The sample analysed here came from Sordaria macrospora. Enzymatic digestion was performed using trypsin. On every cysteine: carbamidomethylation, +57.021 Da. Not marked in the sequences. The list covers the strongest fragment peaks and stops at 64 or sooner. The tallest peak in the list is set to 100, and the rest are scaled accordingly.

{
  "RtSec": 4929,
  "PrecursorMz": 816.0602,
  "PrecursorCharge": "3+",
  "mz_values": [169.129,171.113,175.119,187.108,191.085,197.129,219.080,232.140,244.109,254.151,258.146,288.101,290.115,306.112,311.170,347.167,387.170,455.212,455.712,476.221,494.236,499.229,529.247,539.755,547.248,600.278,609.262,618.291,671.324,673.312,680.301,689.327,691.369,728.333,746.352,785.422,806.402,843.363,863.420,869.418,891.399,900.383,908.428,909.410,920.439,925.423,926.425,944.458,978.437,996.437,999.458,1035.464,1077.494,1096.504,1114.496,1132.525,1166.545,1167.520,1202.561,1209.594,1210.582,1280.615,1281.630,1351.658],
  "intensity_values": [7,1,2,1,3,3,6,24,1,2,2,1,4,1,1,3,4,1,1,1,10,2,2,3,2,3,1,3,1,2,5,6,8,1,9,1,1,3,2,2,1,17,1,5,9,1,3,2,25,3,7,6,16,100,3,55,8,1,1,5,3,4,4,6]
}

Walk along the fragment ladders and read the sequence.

From precursor m/z 816.0602 and charge 3+, the neutral mass comes to 2445.159 Da.

For the y series, read from the C-terminus and start from water plus a proton (19.018):
y1 175.119: +156.101 = R
y2 232.140: +57.021 = G
y3 347.167: +115.027 = possibly D
y4 494.236: +147.069 = F
y5 609.262: +115.026 = D
y6 680.301: +71.039 = A
y7 843.363: +163.062 = Y
y8 900.383: +57.020 = G
y9 999.458: +99.075 = V
y10 1096.504: +97.046 = P
y11 1209.594: +113.090 = L/I
y12 1280.615: +71.021 = A
y13 1351.658: +71.043 = A
End of the y ladder to MH+: 1094.51 = a stretch of undetermined residues

b ions: N-terminus first, starting mass one proton (1.007):
b2 219.080: +218.073 = a gap that may be A + M(+15.99), or M + S (this step gives no order)
b3 306.112: +87.032 = S
b5 476.221: +170.109 = a gap that may be A + V, or G + L/I (this step gives no order)
b6 547.248: +71.027 = A
b7 618.291: +71.043 = A
b8 689.327: +71.036 = A
b9 746.352: +57.025 = G
b10 909.410: +163.058 = Y
b11 996.437: +87.027 = S
b13 1166.545: +170.108 = a gap that may be A + V, or G + L/I (this step gives no order)

Across the two ladders, b 996.437 to the complement of y 1351.658: 99.08 = V

Result: <gap 218.073>S<gap 170.109>AAAGYSVAALPVGYADF<gap 115.027>GR, incomplete where a mass is shown. Mass does not tell L from I, so L stands for either.

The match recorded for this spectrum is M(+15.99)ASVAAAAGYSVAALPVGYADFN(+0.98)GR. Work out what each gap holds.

218.073: M(+15.99)A, 218.073 by calculation
170.109: VA, 170.106 by calculation
115.027: N(+0.98), 115.027 by calculation
The peptide's calculated mass is 2445.163 Da.

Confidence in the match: confident
Fragment assignments: {"y1": 175.119, "y2": 232.140, "y3": 347.167, "y4": 494.236, "y5": 609.262, "y6": 680.301, "y7": 843.363, "y8": 900.383, "y9": 999.458, "y10": 1096.504, "y11": 1209.594, "y12": 1280.615, "y13": 1351.658, "b2": 219.080, "b3": 306.112, "b5": 476.221, "b6": 547.248, "b7": 618.291, "b8": 689.327, "b9": 746.352, "b10": 909.410, "b11": 996.437, "b13": 1166.545, "y10-H2O(2+)": 539.755, "b3-H2O": 288.101, "b4-H2O": 387.170, "b6-H2O": 529.247, "b7-H2O": 600.278, "b8-H2O": 671.324, "b9-H2O": 728.333, "b10-H2O": 891.399, "b11-H2O": 978.437, "b12-H2O": 1077.494, "a2": 191.085, "int(VA)": 171.113, "int(SV)": 187.108, "int(PV)": 197.129, "int(PVG)": 254.151, "int(ASV)": 258.146}